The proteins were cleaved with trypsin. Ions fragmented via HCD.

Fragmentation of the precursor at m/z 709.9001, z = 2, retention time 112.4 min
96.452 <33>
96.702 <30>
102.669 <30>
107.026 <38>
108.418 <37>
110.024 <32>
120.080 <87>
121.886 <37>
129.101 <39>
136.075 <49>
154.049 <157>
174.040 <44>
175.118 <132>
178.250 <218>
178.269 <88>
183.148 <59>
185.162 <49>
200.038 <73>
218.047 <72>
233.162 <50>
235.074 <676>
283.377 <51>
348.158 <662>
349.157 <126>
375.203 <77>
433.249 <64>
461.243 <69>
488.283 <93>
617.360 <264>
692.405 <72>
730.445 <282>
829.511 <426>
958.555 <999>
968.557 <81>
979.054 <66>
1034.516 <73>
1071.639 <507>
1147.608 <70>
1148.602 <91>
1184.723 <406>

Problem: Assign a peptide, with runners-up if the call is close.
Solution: {"SM(ox)LIEVISELLR": "confident"}

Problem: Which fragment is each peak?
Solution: 175.12 y1, 235.07 b2, 348.16 b3, 433.25 a4, 461.24 b4, 617.36 y5, 730.45 y6, 829.51 y7, 958.56 y8, 1071.64 y9, 1184.72 y10

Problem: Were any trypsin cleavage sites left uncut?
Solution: Missed sites: 0.

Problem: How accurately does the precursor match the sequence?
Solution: Calculation gives m/z 709.8998, hence an error of +0.4 ppm.

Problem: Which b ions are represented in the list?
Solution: b2, b3 and b4.